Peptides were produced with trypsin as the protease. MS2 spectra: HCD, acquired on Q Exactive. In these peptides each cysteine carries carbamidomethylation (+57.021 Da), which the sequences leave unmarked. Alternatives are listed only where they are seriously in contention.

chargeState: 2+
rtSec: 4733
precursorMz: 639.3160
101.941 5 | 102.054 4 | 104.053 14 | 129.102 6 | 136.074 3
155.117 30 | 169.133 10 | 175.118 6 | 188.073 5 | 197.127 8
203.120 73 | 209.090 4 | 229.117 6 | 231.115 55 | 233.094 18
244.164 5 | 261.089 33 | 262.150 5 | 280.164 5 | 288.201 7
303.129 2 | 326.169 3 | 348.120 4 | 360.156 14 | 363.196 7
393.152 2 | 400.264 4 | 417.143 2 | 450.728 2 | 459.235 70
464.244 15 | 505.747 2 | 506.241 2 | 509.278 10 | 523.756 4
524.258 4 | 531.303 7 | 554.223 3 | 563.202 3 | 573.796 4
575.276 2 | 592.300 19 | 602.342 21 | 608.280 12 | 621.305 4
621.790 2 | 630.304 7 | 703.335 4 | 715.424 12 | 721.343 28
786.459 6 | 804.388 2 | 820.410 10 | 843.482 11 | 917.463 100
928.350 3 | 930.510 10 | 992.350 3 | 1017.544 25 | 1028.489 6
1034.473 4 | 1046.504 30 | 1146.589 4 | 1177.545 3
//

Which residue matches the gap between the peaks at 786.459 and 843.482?
The spacing comes out at 57.023. That corresponds to glycine (G), residue mass 57.021.

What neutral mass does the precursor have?
Neutral mass = 2 × (m/z − 1.00728) = 1276.617 Da.

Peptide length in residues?
12 residues in total.

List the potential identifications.
MESSGAIAMRPK
Probability: 99%

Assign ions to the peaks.
immonium E at 102.054, immonium M at 104.053, y1-H2O at 129.102, a2 at 233.094, y2 at 244.164, b2 at 261.089, int SSGA at 303.129, b3 at 348.120, y3 at 400.264, b4-H2O at 417.143, y10²⁺ at 509.278, y4 at 531.303, y11²⁺ at 573.796, y5 at 602.342, y6 at 715.424, y7 at 786.459, y8 at 843.482, y9 at 930.510, y10 at 1017.544, b10 at 1034.473, y11 at 1146.589

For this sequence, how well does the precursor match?
Error in ppm: -7.3 (calculated m/z 639.3207).